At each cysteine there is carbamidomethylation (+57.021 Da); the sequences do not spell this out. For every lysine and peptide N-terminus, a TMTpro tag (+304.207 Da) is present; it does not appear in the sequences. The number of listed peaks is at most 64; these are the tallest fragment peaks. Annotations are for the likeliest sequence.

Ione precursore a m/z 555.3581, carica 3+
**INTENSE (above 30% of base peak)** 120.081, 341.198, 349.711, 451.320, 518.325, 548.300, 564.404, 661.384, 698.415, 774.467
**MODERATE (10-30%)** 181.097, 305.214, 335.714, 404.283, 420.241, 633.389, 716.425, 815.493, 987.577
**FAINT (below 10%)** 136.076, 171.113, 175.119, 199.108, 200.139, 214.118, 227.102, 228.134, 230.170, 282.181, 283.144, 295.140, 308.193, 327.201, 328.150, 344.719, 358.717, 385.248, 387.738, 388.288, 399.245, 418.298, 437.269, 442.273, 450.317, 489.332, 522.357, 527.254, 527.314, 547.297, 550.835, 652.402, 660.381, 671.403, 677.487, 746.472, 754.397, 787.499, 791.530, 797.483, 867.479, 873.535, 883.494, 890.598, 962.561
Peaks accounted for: 661.384 [b3]; 451.320 [y1]; 564.404 [y2]; 774.467 [b4]; 548.300 [b2]; 633.389 [a3]; 987.577 [b6]; 305.214 [cleaved tag]; 420.241 [b1]; 791.530 [y4]; 873.535 [b5]; 677.487 [y3]; 327.201 [internal IVN]; 746.472 [a4]; 890.598 [y5]
Sequence: DQLIVNLLK [99%]
Mods: only the fixed ones; Mass error: -0.3 ppm; Share of listed intensity explained: 39%; Cleavages seen: 8 of 8; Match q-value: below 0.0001; From protein: L-lactate dehydrogenase A chain (Ldha, P06151); Position in protein: 6-14; Precursor neutral mass: 1663.052 Da; Stretches of unproven order: none

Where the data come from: Taxon: Mus musculus. Experimental condition: material: chondrocytes; extract: total protein (unenriched); fraction: 05. Proteolytic enzyme: trypsin. The mass spectrometer was Orbitrap Fusion Lumos.